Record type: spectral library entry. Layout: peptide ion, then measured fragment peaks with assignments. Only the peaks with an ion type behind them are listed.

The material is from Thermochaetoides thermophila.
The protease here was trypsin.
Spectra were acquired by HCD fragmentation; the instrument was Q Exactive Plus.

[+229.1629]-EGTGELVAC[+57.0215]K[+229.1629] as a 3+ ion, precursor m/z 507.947
<peaks>
102.055: 6 = E immonium
230.170: 28 = intact tag
268.656: 4 = y2^2
359.212: 6 = b1
376.274: 100 = y1
518.293: 4 = y2-H2O
536.305: 18 = y2
574.302: 10 = b4
607.342: 25 = y3
703.344: 35 = b5
706.408: 5 = y4
788.431: 4 = a6
816.429: 29 = b6
915.492: 6 = b7
</peaks>
Confidence: 0.98

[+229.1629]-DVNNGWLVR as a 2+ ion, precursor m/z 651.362
<peaks>
112.087: 5 = R-NH3 immonium
158.092: 11 = y1-NH3
159.091: 49 = W immonium
175.118: 93 = y1
213.159: 6 = int LV
230.170: 48 = intact tag
257.160: 19 = y2-NH3
274.187: 8 = y2
345.196: 54 = b1
370.244: 12 = y3-NH3
416.271: 10 = a2
444.265: 16 = b2
558.307: 20 = b3
573.350: 6 = y4
630.372: 16 = y5
642.355: 21 = precursor-H2O^2
642.850: 54 = precursor-NH3^2
672.349: 18 = b4
727.386: 9 = y6-NH3
729.371: 100 = b5
744.414: 13 = y6
841.432: 11 = y7-NH3
858.457: 34 = y7
887.456: 41 = a6
898.417: 8 = b6-NH3
915.450: 90 = b6
957.524: 84 = y8
1000.539: 9 = a7
1011.513: 8 = b7-NH3
1028.534: 62 = b7
</peaks>
Confidence: 0.99

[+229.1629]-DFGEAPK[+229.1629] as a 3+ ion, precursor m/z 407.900
<peaks>
102.055: 7 = E immonium
120.081: 3 = F immonium
187.071: 3 = int GE
230.170: 19 = intact tag
237.167: 56 = y2^2
345.196: 23 = b1
358.264: 2 = y1-H2O
359.248: 1 = y1-NH3
376.275: 75 = y1
464.270: 9 = a2
473.327: 100 = y2
492.264: 23 = b2
521.291: 5 = a3
531.272: 1 = b3-H2O
544.365: 4 = y3
549.286: 59 = b3
650.334: 48 = a4
660.321: 1 = b4-H2O
678.329: 88 = b4
721.371: 5 = a5
749.366: 7 = b5
</peaks>
Confidence: 0.99

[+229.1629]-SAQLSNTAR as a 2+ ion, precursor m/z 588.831
<peaks>
158.092: 18 = y1-NH3
175.118: 92 = y1
230.169: 100 = intact tag
317.201: 29 = b1
388.238: 24 = b2
516.298: 54 = b3
548.278: 16 = y5
579.825: 46 = precursor-H2O^2
580.323: 51 = precursor-H2O^2 isotope
629.381: 48 = b4
661.361: 21 = y6
698.404: 15 = b5-H2O
716.414: 43 = b5
789.425: 20 = y7
830.456: 40 = b6
860.457: 35 = y8
931.502: 34 = b7
1002.544: 31 = b8
</peaks>
Confidence: 0.99

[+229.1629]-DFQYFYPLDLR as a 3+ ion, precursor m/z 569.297
<peaks>
120.080: 61 = F immonium
136.075: 95 = Y immonium
158.092: 2 = y1-NH3
175.119: 10 = y1
183.149: 5 = int PL-CO
211.144: 2 = int PL
229.117: 1 = int LD
230.169: 2 = intact tag
233.128: 1 = int YP-CO
261.122: 1 = int YP
271.176: 3 = y2-NH3
283.143: 7 = int YF-CO
288.202: 67 = y2
307.186: 19 = y5^2
311.138: 2 = int YF
326.170: 9 = int PLD
345.196: 8 = b1
386.202: 2 = y3-NH3
403.228: 8 = y3
439.254: 2 = int PLDL
464.270: 3 = a2
489.232: 1 = int YPLD
492.264: 18 = b2
516.313: 11 = y4
592.328: 11 = a3
595.355: 1 = y5-H2O
596.339: 5 = y5-NH3
613.366: 100 = y5
620.323: 98 = b3
755.391: 22 = a4
758.418: 1 = y6-H2O
759.402: 2 = y6-NH3
766.361: 3 = b4-NH3
776.429: 40 = y6
783.386: 92 = b4
902.459: 12 = a5
913.426: 2 = b5-NH3
923.497: 17 = y7
930.455: 37 = b5
1065.525: 2 = a6
1086.559: 4 = y8
1093.516: 4 = b6
</peaks>
Confidence: 0.99